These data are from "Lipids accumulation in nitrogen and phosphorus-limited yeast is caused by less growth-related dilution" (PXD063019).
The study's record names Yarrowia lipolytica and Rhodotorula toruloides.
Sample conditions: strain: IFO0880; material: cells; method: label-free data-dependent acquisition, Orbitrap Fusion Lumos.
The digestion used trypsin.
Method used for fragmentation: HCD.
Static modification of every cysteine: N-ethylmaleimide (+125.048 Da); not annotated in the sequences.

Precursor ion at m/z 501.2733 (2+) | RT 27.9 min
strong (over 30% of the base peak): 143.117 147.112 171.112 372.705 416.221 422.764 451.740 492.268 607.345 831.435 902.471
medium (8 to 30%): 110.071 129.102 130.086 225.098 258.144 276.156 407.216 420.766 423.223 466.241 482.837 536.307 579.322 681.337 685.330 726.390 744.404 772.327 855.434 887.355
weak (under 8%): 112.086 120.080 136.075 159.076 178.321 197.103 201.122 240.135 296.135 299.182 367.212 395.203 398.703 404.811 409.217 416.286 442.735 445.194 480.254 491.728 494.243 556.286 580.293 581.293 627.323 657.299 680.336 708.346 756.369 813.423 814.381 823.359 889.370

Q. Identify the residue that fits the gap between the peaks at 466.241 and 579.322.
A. Gap 113.081: leucine or isoleucine (L/I), residue mass 113.084.

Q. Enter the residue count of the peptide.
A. The peptide is 9 residues long.

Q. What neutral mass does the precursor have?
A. 1000.532 Da, found by subtracting 1.00728 from the m/z and multiplying the difference by 2.

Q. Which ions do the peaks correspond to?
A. 147.112 (y1 +K) | 276.156 (y2 +E) | 423.223 (y3 +F) | 536.307 (y4 +L) | 607.345 (y5 +A) | 744.404 (y6 +H) | 372.705 (y6^2) | 831.435 (y7 +S) | 416.221 (y7^2) | 902.471 (y8 +A) | 451.740 (y8^2) | 171.112 (b2 +VA) | 258.144 (b3 +S) | 395.203 (b4 +H) | 466.241 (b5 +A) | 579.322 (b6 +L) | 726.390 (b7 +F) | 855.434 (b8 +E) | 129.102 (y1-H2O) | 130.086 (y1-NH3) | 813.423 (y7-H2O) | 407.216 (y7-H2O^2) | 442.735 (y8-H2O^2) | 240.135 (b3-H2O) | 143.117 (a2) | 367.212 (a4) | 492.268 (prec-H2O^2) | 159.076 (int. AS) | 197.103 (int. SH-CO) | 225.098 (int. SH) | 296.135 (int. ASH) | 409.217 (int. SHAL) | 110.071 (immonium H) | 120.080 (immonium F)

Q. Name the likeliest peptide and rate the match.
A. {"VASHALFEK": "confident"}

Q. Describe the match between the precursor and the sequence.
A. Calc. m/z 501.2744, error -2.1 ppm.

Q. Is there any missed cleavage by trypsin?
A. No, none.

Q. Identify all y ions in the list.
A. y1, y2, y3, y4, y5, y6, y7 and y8.